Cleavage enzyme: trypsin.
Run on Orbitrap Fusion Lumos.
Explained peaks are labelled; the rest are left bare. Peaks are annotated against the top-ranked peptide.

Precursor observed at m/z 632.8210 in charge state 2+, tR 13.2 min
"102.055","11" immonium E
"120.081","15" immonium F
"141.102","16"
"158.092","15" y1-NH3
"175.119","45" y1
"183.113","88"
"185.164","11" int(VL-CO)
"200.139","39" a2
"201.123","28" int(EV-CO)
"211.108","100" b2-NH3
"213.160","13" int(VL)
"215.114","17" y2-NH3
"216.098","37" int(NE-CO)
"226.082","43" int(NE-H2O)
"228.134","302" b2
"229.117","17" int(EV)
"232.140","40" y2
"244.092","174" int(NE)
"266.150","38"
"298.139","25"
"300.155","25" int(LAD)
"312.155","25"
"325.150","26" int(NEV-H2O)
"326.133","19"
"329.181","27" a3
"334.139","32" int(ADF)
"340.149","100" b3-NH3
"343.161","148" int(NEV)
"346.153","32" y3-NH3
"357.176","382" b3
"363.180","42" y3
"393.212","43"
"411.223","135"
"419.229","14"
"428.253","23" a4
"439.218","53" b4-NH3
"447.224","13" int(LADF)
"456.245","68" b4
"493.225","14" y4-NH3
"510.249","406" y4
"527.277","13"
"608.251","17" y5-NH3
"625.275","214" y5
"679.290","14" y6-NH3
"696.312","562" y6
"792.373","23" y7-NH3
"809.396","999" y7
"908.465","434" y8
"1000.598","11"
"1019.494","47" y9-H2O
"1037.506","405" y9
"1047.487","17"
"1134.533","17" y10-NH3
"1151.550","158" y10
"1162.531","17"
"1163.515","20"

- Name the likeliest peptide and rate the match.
  INEVLADFMGR [confident, 99%]

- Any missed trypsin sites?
  None were missed.